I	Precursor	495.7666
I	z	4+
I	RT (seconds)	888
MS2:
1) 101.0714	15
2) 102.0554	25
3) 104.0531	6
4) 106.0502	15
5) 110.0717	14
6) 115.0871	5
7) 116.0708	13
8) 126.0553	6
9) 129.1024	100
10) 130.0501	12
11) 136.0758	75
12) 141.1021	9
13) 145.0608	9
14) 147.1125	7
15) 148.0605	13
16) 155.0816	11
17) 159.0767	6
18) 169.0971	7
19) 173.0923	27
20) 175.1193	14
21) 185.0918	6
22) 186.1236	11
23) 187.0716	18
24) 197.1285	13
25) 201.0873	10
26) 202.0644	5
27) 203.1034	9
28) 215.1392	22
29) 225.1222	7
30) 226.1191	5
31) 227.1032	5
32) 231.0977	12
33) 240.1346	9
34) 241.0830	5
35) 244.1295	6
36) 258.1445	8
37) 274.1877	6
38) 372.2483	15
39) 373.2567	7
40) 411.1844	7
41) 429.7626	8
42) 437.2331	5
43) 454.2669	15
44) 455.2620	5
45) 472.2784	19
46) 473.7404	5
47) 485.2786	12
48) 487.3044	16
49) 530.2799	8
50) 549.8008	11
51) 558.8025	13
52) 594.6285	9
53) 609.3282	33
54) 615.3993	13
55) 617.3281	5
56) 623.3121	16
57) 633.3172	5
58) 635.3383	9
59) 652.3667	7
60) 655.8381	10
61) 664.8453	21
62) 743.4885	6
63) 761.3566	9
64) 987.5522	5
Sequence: KELTYQTEEDKKNVVR
Assignment confidence: almost certain
Modified residues: none | Elemental formula: C85H142N24O30 | Precursor mass error: +2.5 ppm | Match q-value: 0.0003 | Measured neutral mass: 1979.037 Da | Residues the ladder does not order: K1-E2, L3-T4
Ion assignments: 136.0758 imm. Y | 609.3282 y10 2+ | 102.0554 imm. E | 664.8453 y11-NH3 2+ | 472.2784 b4 | 487.3044 y4 | 372.2483 y6 2+ | 101.0714 imm. Q | 454.2669 b4-H2O | 175.1193 y1 | 615.3993 y5 | 558.8025 y9 2+ | 485.2786 y8-H2O 2+ | 549.8008 y9-H2O 2+ | 240.1346 b2-H2O | 635.3383 b5 | 258.1445 b2 | 429.7626 y7 2+ | 373.2567 y3 | 743.4885 y6 | 274.1877 y2 | 617.3281 b5-H2O | 987.5522 y8

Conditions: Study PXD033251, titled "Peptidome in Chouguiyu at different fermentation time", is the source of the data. This one is from Siniperca chuatsi. Experimental condition: material: fermented fish (Chouguiyu); treatment: spontaneous fermentation; time: 8 days fermentation; extract: peptide extract (0.01 M HCl, ethanol deproteinised). Enzyme field: none; sample not digested. MS/MS on Q Exactive HF, fragmentation by HCD.